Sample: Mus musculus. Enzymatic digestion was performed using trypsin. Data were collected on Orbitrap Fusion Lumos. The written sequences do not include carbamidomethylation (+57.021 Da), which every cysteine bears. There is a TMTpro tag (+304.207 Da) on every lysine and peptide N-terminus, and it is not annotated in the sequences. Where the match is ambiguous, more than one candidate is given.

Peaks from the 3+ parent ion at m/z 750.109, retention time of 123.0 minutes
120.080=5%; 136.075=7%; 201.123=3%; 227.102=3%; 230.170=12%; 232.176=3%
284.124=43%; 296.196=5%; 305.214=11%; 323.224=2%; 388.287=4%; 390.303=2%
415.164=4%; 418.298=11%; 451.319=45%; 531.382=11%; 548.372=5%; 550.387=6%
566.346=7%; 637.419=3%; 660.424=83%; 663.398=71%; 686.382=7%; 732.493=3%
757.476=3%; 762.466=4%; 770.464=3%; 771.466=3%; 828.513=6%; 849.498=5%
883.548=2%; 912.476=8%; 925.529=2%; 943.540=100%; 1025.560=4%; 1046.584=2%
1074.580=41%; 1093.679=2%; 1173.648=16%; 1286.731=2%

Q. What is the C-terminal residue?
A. Lysine (K).

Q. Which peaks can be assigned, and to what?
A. y1 +K (451.319), y2 +D (566.346), y3 +P (663.398), y4 +V (762.466), y5 +S (849.498), b1 +L (418.298), b2 +L (531.382), b3 +E (660.424), b4 +P (757.476), b5 +A (828.513), b6 +D (943.540), b7 +M (1074.580), b8 +V (1173.648), b9 +L (1286.731), b6-18 (925.529), a1 (390.303), a7 (1046.584), internal-LS (201.123), internal-EP (227.102), internal-PAD (284.124), internal-PADM (415.164), intact tag (305.214)

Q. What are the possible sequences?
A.
1. LLEPADMVLLSVPDK (99%)